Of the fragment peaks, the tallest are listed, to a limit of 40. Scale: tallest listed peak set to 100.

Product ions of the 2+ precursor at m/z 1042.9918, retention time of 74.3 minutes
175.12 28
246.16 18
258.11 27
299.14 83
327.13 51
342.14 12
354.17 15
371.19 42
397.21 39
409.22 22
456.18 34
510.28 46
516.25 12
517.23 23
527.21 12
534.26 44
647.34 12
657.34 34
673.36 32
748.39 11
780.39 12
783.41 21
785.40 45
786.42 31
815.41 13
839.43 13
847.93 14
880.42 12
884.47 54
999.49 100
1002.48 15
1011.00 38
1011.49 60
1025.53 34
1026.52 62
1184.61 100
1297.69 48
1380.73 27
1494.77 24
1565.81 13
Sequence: YYEANM[Oxidation]IK[Carbamidomethyl]DVQFTYAR
P(correct): 90%
Elemental formula: C94H137N23O29S
Calculated monoisotopic mass: 2083.9673 Da
Mass error: +0.8 ppm
Matched intensity: 62%
Backbone bonds with an ion: 12 of 15
Source protein: Vitellogenin (A0A8R2M827)
Observed mass: 2083.969 Da
Order taken from the database: N5-M6, F12-T13
What each peak is: 1184.61 = y(9)+, 999.49 = y(8)+, 299.14 = a(2)+, 1011.49 = precursor-CH4SO++ iso1, 884.47 = y(7)+, 327.13 = b(2)+, 1297.69 = y(10)+, 785.40 = y(6)+, 1011.00 = precursor-CH4SO++, 456.18 = b(3)+, 657.34 = y(5)+, 175.12 = y(1)+, 1380.73 = y(11)-CH4SO+, 1494.77 = y(12)-CH4SO+, 409.22 = y(3)+, 783.41 = y(13)-CH4SO++, 246.16 = y(2)+, 1565.81 = y(13)-CH4SO+, 815.41 = y(13)++, 527.21 = b(4)+

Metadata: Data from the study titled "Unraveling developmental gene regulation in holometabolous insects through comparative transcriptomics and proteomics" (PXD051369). The analysed material came from Bombyx mori. Sample conditions: material: whole animal; time: egg, freshly laid (white); stage: egg. Protein cleavage by trypsin. Spectra were acquired by HCD fragmentation; the instrument was Orbitrap Exploris 480.